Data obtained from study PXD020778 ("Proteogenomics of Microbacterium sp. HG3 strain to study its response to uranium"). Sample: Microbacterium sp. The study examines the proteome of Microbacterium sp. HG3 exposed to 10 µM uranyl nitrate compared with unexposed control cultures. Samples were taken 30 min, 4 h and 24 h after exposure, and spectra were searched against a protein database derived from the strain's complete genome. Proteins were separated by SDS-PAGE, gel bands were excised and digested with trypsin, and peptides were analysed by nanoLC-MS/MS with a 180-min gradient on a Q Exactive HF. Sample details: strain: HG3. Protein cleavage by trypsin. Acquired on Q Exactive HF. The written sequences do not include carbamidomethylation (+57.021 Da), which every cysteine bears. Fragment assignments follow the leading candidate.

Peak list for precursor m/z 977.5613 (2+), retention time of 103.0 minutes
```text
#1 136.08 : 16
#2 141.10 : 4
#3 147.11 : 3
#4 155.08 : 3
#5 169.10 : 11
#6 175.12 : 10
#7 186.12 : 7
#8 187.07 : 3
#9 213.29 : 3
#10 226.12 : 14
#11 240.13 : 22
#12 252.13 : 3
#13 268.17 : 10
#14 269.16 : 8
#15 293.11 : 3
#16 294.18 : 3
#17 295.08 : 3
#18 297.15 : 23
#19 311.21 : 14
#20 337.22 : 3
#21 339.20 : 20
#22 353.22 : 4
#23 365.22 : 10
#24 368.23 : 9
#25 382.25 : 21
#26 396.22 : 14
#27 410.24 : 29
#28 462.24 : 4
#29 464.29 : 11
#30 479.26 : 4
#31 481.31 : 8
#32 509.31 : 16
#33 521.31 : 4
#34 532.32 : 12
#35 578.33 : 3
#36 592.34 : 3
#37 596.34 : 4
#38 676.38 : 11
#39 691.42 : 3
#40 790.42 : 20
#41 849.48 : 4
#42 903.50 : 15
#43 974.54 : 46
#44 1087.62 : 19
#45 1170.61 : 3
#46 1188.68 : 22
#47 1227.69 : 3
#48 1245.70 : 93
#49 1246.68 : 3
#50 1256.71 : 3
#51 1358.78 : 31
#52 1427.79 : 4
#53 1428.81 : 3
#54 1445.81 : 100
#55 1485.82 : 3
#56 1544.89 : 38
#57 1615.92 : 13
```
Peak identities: 175.12 -> y(1) +R; 532.32 -> y(4) +PIF; 676.38 -> y(6) +GS; 790.42 -> y(7) +N; 903.50 -> y(8) +L; 974.54 -> y(9) +A; 1087.62 -> y(10) +I; 1188.68 -> y(11) +T; 1245.70 -> y(12) +G; 1358.78 -> y(13) +L; 1445.81 -> y(14) +S; 1544.89 -> y(15) +V; 1615.92 -> y(16) +A; 268.17 -> b(3) +LGP; 339.20 -> b(4) +A; 410.24 -> b(5) +A; 509.31 -> b(6) +V; 596.34 -> b(7) +S; 1227.69 -> y(12)-H2O; 1427.79 -> y(14)-H2O; 578.33 -> b(7)-H2O; 691.42 -> b(8)-H2O; 849.48 -> b(10)-H2O; 311.21 -> a(4); 382.25 -> a(5); 481.31 -> a(6); 141.10 -> int. PA-CO; 155.08 -> int. GP; 169.10 -> int. PA; 226.12 -> int. GPA; 240.13 -> int. PAA; 297.15 -> int. GPAA
Likeliest peptide: LGPAAVSLGTIALNGSPIFR
Posterior probability: 80%
Competing matches: LGPAAVSLGTIAINGSPIFR 15%
The I/L forms fit the peaks equally well.
Measured neutral mass: 1953.108 Da